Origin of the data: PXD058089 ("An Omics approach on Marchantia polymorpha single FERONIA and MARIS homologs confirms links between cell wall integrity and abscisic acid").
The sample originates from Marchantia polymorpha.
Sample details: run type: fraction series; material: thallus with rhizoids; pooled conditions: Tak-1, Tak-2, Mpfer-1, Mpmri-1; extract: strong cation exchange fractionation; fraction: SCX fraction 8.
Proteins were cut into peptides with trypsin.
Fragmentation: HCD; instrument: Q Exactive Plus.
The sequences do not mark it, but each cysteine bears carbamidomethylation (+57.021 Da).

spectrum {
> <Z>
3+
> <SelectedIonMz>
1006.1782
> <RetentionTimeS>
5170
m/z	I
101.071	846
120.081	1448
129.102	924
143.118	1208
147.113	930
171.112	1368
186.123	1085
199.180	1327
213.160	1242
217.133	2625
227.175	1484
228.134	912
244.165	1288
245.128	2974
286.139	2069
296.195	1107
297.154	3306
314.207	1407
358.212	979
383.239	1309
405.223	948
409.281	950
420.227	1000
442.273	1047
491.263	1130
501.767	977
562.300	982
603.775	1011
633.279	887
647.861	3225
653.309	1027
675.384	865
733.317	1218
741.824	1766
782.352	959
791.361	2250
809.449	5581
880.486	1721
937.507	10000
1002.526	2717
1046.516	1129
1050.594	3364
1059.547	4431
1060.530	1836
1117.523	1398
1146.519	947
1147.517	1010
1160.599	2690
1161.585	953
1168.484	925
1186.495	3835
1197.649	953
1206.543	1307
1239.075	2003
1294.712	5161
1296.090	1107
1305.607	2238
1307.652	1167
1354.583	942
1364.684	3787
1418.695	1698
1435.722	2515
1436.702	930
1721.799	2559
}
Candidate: AVDFAEGDKLCVISTDPFIGAPSEIHVK isolated at M+1 - 0.90
Modified residues: only the fixed ones
Molecular formula: C135H211N33O43S
Theoretical neutral mass: 3014.5059 Da
Bonds covered: 14 of 27
Neutral mass: 3015.513 Da (M+1 peak)
Residues whose order the peaks leave open: A1-V2, F4-L10, S14-D16, P22-I25, H26-V27
Labelled peaks: 120.081 -> F immonium, 129.102 -> y1-H2O, 143.118 -> a2, 147.113 -> y1, 171.112 -> b2, 213.160 -> internal-VI, 217.133 -> internal-PF-CO, 245.128 -> internal-PF, 286.139 -> b3, 358.212 -> internal-PFI, 383.239 -> y3, 405.223 -> y7^2+, 603.775 -> b11^2+, 647.861 -> y12^2+, 653.309 -> b12^2+, 809.449 -> y7, 880.486 -> y8, 937.507 -> y9, 1046.516 -> b10, 1050.594 -> y10, 1197.649 -> y11, 1206.543 -> b11, 1294.712 -> y12, 1305.607 -> b12, 1418.695 -> b13, 1721.799 -> b16
Likely co-fragmented peptide: GVMADLSHCNTPAQVAGFTGPTELAACLK [z=3] - 420.227 -> y3, 491.263 -> y4, 562.300 -> y5, 675.384 -> y6, 1002.526 -> y9, 1059.547 -> y10, 1160.599 -> y11, 1186.495 -> b11, 1354.583 -> b13, 1364.684 -> y13, 1435.722 -> y14